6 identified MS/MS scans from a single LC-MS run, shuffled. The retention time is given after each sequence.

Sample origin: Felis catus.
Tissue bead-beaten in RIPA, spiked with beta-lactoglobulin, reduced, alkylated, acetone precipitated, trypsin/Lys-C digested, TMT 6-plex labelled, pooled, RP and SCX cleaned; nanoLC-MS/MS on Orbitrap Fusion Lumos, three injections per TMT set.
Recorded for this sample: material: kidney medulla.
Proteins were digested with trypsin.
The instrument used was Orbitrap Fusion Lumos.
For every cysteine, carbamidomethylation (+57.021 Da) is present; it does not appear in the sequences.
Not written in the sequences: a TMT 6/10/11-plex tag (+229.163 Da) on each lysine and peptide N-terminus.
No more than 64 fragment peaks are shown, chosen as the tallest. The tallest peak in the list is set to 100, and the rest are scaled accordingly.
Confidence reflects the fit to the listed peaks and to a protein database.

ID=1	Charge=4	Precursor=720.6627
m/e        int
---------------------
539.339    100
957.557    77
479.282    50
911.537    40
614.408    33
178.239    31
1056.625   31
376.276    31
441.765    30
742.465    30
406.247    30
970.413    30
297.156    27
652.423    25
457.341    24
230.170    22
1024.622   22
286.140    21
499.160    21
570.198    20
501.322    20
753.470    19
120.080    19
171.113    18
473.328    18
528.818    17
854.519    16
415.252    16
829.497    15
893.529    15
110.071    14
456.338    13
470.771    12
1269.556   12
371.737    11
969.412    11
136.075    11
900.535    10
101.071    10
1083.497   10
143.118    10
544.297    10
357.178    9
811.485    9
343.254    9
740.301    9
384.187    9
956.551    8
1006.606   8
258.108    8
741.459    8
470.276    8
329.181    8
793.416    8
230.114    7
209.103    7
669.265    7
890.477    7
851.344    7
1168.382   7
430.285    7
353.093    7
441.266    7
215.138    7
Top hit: ISALQSAGVVVSMSPAQLGTTIYK
Assignment confidence: confident, 99%
Other contenders: none close
Fragment assignments:
376.28,y1
539.34,y2
652.42,y3
753.47,y4
854.52,y5
911.54,y6
1024.62,y7
343.25,b1
430.29,b2
501.32,b3
614.41,b4
742.47,b5
829.50,b6
900.54,b7
957.56,b8
1056.63,b9
893.53,y6-H2O
1006.61,y7-H2O
811.49,b6-H2O
473.33,a3
143.12,int(LG-CO)
171.11,int(LG)
215.14,int(TI)
297.16,int(PAQ)
329.18,int(LQS)
384.19,int(SPAQ)
101.07,immonium Q
136.08,immonium Y
230.17,whole tag
Eluted at 150.1 min

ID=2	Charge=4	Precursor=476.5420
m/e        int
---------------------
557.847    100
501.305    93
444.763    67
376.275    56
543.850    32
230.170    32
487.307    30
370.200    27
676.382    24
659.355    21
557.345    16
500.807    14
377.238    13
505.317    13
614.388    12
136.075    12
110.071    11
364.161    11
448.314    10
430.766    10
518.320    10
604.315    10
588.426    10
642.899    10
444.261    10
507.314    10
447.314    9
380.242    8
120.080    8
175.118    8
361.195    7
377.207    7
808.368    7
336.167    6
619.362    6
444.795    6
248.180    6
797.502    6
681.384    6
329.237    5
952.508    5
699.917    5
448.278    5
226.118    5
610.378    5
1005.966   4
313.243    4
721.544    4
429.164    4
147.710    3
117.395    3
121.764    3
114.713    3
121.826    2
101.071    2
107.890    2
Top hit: GDKELLIGNEK
Assignment confidence: confident, 99%
Other contenders: none close
Fragment assignments:
376.28,y1
505.32,y2
619.36,y3
676.38,y4
380.24,b3^2+
444.76,b4^2+
501.31,b5^2+
557.85,b6^2+
614.39,b7^2+
642.90,b8^2+
699.92,b9^2+
487.31,y2-H2O
659.36,y4-NH3
230.17,whole tag
Eluted at 62.8 min

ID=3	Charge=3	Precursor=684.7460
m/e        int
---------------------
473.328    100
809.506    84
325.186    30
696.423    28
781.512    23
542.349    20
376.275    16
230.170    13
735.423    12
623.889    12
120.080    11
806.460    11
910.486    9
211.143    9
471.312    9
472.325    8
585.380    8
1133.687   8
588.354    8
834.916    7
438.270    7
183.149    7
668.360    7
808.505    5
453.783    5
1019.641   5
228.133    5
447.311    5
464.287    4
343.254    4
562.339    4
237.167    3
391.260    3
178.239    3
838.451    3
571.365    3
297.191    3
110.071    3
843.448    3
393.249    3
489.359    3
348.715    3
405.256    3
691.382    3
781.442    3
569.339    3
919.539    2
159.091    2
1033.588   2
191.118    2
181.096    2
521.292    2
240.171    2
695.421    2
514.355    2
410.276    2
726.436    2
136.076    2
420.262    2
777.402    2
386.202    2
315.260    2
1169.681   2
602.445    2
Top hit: LQAPGIPLNLAFDPK
Assignment confidence: confident, 99%
Other contenders: none close
Fragment assignments:
376.28,y1
473.33,y2
237.17,y2^2+
588.35,y3
735.42,y4
806.46,y5
919.54,y6
1033.59,y7
343.25,b1
471.31,b2
542.35,b3
696.42,b5
809.51,b6
1019.64,b8
1133.69,b9
315.26,a1
514.36,a3
781.51,a6
183.15,int(IP-CO)
211.14,int(IP)
228.13,int(LN)
325.19,int(PLN)
438.27,int(IPLN)
120.08,immonium F
230.17,whole tag
Eluted at 149.1 min

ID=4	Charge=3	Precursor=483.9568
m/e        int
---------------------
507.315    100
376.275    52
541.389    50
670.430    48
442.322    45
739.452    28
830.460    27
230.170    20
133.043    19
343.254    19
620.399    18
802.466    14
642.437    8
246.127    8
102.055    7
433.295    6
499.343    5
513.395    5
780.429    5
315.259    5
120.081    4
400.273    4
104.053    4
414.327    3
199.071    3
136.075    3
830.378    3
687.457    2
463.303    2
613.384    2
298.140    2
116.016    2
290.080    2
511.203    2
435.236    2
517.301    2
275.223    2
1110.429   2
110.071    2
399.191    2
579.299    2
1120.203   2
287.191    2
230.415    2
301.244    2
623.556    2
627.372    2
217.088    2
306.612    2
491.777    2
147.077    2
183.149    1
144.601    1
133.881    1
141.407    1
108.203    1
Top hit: LVVECIMK
Assignment confidence: confident, 99%
Other contenders: none close
Fragment assignments:
376.28,y1
507.32,y2
620.40,y3
780.43,y4
343.25,b1
442.32,b2
541.39,b3
670.43,b4
830.46,b5
315.26,a1
414.33,a2
513.40,a3
642.44,a4
802.47,a5
290.08,int(EC)
102.06,immonium E
104.05,immonium M
133.04,immonium C(cam)
230.17,whole tag
Eluted at 119.3 min

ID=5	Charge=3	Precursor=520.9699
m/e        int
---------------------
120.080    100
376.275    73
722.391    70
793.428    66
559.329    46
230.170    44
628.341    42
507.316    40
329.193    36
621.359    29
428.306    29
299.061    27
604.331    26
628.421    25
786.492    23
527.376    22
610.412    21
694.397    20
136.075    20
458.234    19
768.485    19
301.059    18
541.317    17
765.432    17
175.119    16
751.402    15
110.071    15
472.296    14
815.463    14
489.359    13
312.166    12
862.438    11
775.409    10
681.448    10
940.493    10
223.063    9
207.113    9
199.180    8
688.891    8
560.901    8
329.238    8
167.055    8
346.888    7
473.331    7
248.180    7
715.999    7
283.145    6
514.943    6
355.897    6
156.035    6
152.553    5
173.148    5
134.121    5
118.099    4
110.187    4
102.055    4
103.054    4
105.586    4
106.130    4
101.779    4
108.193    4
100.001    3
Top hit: VVVTASFGIEPGR
Assignment confidence: confident, 99%
Other contenders: none close
Fragment assignments:
175.12,y1
329.19,y3
458.23,y4
628.34,y6
775.41,y7
862.44,y8
329.24,b1
428.31,b2
527.38,b3
628.42,b4
786.49,b6
312.17,y3-NH3
610.41,b4-H2O
681.45,b5-H2O
768.49,b6-H2O
102.06,immonium E
120.08,immonium F
230.17,whole tag
Eluted at 116.1 min

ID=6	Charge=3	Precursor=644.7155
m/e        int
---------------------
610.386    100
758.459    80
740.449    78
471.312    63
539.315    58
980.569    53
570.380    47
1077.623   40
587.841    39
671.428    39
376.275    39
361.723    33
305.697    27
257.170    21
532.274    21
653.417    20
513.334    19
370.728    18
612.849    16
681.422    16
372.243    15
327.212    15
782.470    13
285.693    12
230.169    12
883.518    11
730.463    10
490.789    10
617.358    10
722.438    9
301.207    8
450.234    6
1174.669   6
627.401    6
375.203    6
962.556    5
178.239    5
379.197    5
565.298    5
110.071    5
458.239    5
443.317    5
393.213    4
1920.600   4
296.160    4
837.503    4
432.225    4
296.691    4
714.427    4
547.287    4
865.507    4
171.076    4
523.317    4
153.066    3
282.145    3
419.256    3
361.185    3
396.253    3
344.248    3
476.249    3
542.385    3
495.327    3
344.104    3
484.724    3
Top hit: AAVVTSPPPTTAPHK
Assignment confidence: confident, 99%
Other contenders: none close
Fragment assignments:
376.28,y1
513.33,y2
257.17,y2^2+
610.39,y3
305.70,y3^2+
681.42,y4
782.47,y5
883.52,y6
980.57,y7
490.79,y7^2+
1077.62,y8
539.32,y8^2+
1174.67,y9
587.84,y9^2+
301.21,b1
372.24,b2
471.31,b3
570.38,b4
671.43,b5
758.46,b6
865.51,y6-H2O
962.56,y7-H2O
653.42,b5-H2O
740.45,b6-H2O
837.50,b7-H2O
344.25,a2
443.32,a3
542.39,a4
730.46,a6
282.15,int(SPP)
296.16,int(PPT)
379.20,int(SPPP)
393.21,int(PPPT)
565.30,int(PPPTTA)
110.07,immonium H
230.17,whole tag
Eluted at 32.8 min